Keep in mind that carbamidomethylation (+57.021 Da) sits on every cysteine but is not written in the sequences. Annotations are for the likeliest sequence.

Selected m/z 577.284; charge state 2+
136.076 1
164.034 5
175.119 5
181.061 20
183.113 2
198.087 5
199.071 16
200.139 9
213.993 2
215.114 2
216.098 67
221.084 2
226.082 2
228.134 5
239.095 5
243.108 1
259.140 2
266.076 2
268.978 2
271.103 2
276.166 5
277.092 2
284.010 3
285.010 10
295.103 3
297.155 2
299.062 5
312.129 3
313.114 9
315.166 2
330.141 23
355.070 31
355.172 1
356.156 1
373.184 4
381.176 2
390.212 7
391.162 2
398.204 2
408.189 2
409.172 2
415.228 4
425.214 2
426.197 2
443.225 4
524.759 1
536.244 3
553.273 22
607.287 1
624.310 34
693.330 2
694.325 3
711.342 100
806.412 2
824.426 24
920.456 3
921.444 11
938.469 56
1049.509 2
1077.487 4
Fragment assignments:
y1 175.119
y2 276.166
y3 390.212
y4 553.273
y5 624.310
y6 711.342
y7 824.426
y8 938.469
b2 216.098
b3 330.141
b4 443.225
y2-NH3 259.140
y3-NH3 373.184
y4-NH3 536.244
y5-NH3 607.287
y6-H2O 693.330
y7-H2O 806.412
y8-H2O 920.456
y8-NH3 921.444
y9-NH3 1049.509
y9-H2O 2+ 524.759
b2-H2O 198.087
b2-NH3 199.071
b3-H2O 312.129
b3-NH3 313.114
b4-H2O 425.214
b4-NH3 426.197
a4 415.228
internal-NL-CO 200.139
internal-QN-CO 215.114
internal-NL 228.134
internal-QN 243.108
internal-NLS-H2O 297.155
internal-NLS 315.166
imm Y 136.076
First choice: SQNLSAYNTR
Probability correct: 99%
Other possibilities: none
Molecular formula: C47H76N16O18; Share of listed intensity explained: 79%; Species: Homo sapiens; Order taken from the database: S1-Q2

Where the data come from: Sampled organism(s): Homo sapiens. MS/MS fragmentation: HCD.